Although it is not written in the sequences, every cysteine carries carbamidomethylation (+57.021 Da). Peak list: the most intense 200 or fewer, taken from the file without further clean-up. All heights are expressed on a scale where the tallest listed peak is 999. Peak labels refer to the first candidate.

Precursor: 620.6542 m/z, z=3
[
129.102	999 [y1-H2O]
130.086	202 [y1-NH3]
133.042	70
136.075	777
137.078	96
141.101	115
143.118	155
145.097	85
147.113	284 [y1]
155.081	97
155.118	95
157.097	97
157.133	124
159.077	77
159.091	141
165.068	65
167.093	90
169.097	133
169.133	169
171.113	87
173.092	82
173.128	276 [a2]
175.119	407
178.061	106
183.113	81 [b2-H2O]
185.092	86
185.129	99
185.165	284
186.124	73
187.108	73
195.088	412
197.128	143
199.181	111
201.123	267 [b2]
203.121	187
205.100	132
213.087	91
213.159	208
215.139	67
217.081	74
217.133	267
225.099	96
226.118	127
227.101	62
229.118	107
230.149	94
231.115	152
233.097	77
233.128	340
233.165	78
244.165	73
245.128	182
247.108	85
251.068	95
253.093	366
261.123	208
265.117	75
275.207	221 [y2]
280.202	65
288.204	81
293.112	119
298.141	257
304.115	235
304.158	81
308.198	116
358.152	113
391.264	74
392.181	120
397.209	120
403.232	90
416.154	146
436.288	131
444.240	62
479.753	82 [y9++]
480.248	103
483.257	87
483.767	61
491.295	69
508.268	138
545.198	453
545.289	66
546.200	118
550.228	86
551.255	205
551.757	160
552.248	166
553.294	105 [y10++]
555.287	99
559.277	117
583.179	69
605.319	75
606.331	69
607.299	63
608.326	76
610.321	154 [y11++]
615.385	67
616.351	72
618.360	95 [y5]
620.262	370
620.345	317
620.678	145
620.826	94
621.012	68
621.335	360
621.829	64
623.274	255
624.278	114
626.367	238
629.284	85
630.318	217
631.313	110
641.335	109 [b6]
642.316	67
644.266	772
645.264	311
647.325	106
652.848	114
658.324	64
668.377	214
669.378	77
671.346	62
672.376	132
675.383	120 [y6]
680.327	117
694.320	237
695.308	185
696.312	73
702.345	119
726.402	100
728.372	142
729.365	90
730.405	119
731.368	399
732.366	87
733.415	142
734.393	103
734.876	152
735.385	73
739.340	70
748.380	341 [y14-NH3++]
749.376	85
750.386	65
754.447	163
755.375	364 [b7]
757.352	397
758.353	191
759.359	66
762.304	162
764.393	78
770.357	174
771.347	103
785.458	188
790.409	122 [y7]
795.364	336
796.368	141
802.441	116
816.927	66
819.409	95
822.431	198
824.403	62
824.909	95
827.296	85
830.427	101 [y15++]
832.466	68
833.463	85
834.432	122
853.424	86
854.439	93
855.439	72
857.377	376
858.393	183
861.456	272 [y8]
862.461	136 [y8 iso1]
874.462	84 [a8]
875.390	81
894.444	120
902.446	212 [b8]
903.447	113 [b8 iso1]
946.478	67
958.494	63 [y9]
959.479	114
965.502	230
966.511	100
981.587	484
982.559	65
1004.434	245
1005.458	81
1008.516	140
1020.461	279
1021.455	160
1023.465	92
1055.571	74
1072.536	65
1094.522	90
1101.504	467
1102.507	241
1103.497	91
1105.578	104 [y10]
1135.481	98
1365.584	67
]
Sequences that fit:
#1 SIFHGVNFPADGPVM[+15.9949]KK | secure, 99%
Elemental formula: C85H130N22O23S
Monoisotopic mass: 1858.9400 Da
Precursor mass error: +0.4 ppm
Bonds covered: 10 of 16
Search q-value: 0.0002
Observed mass: 1858.941 Da
Order not shown by the fragments: S1-I2, F3-V6, P13-M15
Apparently also in the isolation window: DHYEVIPFSCGYDKK/3 at m/z 619.95, with 253.093: b2 | 416.154: b3 | 545.198: b4 | 644.266: b5 | 757.352: b6 | 857.377: y7 | 1101.504: y9

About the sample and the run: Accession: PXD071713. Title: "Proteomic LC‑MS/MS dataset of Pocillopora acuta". Source organism: Pocillopora acuta. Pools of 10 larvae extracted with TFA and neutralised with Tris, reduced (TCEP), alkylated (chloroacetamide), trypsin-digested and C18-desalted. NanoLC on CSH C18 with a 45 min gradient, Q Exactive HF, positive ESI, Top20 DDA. The sample: material: whole larvae (pool of 10); time: stage 4 settler. Proteins were cut into peptides with trypsin. Acquisition details: instrument Q Exactive HF, fragmentation HCD.